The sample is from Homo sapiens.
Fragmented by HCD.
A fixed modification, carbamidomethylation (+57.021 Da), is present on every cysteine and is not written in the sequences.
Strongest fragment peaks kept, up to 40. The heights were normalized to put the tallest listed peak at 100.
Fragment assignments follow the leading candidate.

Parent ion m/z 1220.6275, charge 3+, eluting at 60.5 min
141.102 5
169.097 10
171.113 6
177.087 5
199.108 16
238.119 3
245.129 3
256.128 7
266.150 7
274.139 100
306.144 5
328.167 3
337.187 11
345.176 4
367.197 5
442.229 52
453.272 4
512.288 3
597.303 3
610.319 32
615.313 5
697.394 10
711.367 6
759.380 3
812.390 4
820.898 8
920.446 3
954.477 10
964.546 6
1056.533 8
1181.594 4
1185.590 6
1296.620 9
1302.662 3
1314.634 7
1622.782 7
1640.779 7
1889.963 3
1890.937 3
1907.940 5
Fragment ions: 177.087 -> y2+ +TG | 274.139 -> y3+ +P | 345.176 -> y4+ +A | 442.229 -> y5+ +P | 610.319 -> y7+ +PA | 711.367 -> y8+ +T | 1056.533 -> y11+ +PFT | 1314.634 -> b12+ | 1640.779 -> b16+ | 820.898 -> b16++ | 1907.940 -> b19+ +PGL | 954.477 -> b19++ | 1302.662 -> b25++ | 256.128 -> y3-H2O+ | 306.144 -> b3-H2O+ | 759.380 -> b7-H2O+ | 1296.620 -> b12-H2O+ | 1622.782 -> b16-H2O+ | 812.390 -> b16-NH3++ | 199.108 -> a2+ | 141.102 -> internal PA-CO | 169.097 -> internal PA | 171.113 -> internal GL | 245.129 -> internal PF | 266.150 -> internal PPA | 337.187 -> internal PAPA | 367.197 -> internal TPAP | 453.272 -> internal PLLE | 512.288 -> internal PGLPF | 615.313 -> internal PFTTPA | 697.394 -> internal PFPLLE
Shortlist:
1. EPPAPERPPEVDPASAPGLPFPLLEPFTTPAPAPTG | fairly confident, 90%
Modified residues: none
Formula: C170H255N39O51
Monoisotopic mass: 3658.8559 Da
Explained intensity: 91%
Backbone bonds with an ion: 10 of 35
Protein's organism: Homo sapiens